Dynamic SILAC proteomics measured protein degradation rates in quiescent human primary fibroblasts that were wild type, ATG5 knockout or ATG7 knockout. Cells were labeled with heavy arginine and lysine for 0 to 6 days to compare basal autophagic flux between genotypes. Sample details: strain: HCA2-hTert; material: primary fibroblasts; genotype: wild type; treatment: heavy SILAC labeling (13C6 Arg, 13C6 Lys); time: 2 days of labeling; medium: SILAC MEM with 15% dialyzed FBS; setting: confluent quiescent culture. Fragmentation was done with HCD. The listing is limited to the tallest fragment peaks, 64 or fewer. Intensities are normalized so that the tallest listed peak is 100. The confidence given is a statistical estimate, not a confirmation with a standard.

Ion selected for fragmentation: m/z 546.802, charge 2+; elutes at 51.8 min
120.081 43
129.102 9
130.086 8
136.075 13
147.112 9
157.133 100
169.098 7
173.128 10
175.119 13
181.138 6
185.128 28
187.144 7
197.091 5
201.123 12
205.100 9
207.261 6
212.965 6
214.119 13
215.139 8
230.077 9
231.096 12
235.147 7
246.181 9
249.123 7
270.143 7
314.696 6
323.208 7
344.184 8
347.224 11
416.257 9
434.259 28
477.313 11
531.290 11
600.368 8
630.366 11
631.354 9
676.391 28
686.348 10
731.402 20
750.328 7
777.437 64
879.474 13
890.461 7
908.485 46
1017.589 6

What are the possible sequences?
ALMTELSTVK
P(correct): 0.99

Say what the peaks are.
  129.10 y1-H2O
  130.09 y1-NH3
  147.11 y1
  157.13 a2
  173.13 int. LS-CO
  185.13 b2
  201.12 int. LS
  231.10 int. TE
  246.18 y2
  344.18 int. TEL
  347.22 y3
  416.26 y4-H2O
  434.26 y4
  676.39 y6
  777.44 y7
  890.46 y8-H2O
  908.49 y8

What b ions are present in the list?
b2.

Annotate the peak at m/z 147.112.
You are looking at y1 at m/z 147.112, which corresponds to the last residue (K), charge 1+.

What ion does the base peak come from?
The peak at m/z 157.133 is the ion a2, which here means the first 2 residues (AL), charge 1+, minus CO.